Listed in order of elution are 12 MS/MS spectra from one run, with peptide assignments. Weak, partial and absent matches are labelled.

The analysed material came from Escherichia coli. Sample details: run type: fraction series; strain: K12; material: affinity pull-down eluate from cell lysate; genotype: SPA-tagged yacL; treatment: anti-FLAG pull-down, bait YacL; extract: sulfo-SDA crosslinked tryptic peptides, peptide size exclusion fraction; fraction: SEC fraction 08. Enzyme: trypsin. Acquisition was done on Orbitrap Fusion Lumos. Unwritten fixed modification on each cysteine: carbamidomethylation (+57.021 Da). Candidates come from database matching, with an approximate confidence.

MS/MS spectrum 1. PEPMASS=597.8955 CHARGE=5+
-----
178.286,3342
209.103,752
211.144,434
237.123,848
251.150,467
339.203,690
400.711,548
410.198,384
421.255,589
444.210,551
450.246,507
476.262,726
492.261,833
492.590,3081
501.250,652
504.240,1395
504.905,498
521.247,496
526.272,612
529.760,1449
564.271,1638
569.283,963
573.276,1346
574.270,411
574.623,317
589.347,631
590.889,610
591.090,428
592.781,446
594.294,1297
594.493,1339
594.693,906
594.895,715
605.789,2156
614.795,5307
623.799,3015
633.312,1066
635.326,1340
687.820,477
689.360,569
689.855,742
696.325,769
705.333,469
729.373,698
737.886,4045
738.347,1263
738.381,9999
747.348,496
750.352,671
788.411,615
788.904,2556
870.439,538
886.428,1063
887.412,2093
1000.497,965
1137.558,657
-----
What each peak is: no ion series assigned
Match: no peptide assigned

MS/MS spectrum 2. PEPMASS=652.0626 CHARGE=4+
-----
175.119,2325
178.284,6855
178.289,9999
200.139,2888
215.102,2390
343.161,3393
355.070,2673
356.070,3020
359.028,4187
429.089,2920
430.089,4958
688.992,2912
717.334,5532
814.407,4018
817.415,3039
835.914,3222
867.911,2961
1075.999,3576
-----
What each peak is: {"y1": 175.119, "y8": 817.415, "y16 2+": 867.911, "y20 3+": 717.334, "b2": 215.102, "b3": 343.161, "y16-CH4SO 2+": 835.914}
Match: VDQLSNDVNAM[+15.9949]RSDVQAAKDDAAR
Estimated confidence: 90%

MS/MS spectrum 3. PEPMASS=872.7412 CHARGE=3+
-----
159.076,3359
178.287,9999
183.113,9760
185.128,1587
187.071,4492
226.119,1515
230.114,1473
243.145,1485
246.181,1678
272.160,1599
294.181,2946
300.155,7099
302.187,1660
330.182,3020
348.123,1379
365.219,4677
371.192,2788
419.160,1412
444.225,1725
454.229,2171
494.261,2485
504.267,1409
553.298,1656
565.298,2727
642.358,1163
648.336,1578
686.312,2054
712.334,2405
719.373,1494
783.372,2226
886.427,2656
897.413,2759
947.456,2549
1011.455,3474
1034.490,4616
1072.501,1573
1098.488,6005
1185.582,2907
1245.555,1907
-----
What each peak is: no ion series assigned
Match: not identified

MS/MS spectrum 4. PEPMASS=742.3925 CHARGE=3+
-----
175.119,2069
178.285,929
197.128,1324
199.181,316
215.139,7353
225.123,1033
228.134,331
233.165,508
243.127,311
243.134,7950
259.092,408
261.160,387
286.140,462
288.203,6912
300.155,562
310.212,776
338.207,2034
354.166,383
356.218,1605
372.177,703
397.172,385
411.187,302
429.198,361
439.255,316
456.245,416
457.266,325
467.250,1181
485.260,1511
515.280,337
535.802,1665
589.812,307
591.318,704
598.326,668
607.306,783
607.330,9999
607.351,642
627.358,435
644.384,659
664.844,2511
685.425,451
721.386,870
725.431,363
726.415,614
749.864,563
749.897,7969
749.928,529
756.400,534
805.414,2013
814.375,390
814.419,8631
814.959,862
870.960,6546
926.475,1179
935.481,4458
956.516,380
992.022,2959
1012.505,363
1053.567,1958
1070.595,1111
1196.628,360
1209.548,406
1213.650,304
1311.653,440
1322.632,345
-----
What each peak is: no ion series assigned
Match: unassigned

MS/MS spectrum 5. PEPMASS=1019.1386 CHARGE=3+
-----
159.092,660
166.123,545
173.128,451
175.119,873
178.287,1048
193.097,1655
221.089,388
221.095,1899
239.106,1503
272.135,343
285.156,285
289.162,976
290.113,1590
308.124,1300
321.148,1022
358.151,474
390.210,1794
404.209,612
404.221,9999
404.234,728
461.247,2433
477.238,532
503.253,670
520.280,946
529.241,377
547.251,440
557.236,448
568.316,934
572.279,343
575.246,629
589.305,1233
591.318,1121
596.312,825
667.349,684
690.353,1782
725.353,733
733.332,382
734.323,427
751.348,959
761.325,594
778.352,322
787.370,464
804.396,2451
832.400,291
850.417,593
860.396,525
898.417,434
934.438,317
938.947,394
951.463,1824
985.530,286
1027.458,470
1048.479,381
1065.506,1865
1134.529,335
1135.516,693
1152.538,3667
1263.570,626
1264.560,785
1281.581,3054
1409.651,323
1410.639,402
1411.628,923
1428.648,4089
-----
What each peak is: no ion series assigned
Match: unknown

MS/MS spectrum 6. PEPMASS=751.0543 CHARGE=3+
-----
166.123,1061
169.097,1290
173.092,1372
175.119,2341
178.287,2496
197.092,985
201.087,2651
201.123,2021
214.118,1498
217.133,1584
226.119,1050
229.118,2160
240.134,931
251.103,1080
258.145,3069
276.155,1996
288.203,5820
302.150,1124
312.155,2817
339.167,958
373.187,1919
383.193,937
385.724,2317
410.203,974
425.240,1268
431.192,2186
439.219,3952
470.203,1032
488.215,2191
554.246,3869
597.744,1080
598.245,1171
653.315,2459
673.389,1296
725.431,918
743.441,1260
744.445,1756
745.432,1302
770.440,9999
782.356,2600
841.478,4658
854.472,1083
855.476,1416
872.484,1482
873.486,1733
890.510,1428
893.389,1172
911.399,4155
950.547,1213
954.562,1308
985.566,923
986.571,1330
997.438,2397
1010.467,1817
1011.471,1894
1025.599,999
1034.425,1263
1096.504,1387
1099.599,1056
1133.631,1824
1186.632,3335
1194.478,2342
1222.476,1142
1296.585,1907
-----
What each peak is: no ion series assigned
Match: none found

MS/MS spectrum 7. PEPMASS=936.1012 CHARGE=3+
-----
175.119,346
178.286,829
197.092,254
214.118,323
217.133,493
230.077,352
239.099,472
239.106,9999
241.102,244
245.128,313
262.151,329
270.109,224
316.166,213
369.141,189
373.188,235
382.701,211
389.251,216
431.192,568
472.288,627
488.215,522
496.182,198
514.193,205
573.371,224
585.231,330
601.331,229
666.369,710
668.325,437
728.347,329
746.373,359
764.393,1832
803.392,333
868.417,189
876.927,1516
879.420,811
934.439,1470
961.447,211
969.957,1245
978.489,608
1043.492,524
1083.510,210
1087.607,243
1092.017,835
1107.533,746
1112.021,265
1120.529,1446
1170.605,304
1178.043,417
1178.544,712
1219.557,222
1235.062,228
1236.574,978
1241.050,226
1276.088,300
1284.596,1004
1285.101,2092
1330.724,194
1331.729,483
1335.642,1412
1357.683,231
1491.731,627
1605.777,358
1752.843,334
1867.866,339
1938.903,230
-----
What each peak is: no ion series assigned
Match: not identified

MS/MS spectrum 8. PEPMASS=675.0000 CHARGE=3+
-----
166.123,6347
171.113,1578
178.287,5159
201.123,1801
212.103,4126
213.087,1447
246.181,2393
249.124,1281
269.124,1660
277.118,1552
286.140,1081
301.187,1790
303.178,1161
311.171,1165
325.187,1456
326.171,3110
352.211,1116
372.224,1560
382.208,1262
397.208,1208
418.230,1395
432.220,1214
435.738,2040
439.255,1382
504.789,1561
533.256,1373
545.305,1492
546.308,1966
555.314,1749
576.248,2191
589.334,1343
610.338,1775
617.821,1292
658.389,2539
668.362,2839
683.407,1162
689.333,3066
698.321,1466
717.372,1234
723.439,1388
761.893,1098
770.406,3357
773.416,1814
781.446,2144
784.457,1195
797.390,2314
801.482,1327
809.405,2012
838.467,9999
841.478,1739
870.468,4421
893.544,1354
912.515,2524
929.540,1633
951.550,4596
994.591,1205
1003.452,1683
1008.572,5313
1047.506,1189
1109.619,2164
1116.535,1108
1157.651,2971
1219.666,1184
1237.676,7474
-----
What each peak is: no ion series assigned
Match: unidentified

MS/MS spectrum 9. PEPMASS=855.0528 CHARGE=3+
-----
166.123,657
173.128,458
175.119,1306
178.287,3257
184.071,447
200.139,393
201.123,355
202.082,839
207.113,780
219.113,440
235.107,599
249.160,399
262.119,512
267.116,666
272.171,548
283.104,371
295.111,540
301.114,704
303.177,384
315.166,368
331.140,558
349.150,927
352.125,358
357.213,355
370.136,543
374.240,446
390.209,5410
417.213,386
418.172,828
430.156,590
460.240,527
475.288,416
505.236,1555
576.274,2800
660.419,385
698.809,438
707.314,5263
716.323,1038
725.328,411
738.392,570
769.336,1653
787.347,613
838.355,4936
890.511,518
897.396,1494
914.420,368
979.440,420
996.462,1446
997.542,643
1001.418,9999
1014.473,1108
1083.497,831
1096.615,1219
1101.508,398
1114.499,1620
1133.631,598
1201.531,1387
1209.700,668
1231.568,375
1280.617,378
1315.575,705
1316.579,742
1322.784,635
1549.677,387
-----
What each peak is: no ion series assigned
Match: unidentified

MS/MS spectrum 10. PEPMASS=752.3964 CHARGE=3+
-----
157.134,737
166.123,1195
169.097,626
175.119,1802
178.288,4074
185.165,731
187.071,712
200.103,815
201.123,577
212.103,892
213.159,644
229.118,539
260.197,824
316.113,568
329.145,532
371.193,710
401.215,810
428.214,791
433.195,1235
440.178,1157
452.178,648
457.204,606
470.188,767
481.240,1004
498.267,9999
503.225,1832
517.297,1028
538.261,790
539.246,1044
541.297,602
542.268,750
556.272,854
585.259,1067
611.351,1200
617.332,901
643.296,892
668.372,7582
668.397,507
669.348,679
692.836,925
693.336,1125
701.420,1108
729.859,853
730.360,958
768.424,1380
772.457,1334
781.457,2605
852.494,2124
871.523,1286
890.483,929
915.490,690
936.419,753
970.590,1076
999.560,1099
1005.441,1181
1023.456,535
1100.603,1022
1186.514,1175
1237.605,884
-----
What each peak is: no ion series assigned
Match: unidentified

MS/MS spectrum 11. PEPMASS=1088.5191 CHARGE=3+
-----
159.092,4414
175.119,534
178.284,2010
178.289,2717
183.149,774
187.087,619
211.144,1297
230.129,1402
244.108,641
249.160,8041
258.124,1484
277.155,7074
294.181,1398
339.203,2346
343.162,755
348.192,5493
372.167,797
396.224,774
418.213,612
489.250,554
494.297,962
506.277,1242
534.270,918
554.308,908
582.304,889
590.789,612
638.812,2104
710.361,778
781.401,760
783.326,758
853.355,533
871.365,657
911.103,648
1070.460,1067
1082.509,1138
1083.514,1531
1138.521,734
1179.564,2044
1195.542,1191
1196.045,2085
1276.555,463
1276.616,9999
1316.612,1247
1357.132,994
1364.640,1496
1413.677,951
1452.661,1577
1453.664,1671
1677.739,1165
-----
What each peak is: no ion series assigned
Match: no peptide assigned

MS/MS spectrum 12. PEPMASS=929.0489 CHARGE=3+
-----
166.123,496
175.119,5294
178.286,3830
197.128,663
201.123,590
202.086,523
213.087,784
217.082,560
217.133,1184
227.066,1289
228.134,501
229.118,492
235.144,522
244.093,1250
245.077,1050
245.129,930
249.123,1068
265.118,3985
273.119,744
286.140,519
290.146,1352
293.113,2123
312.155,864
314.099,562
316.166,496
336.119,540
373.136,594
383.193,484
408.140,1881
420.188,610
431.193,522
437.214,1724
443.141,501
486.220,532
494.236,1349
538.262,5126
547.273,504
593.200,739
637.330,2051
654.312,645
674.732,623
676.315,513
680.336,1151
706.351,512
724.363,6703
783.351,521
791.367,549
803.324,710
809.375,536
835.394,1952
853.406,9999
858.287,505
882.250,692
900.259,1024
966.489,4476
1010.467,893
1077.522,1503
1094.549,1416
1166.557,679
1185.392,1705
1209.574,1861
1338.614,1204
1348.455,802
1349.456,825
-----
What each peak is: no ion series assigned
Match: none found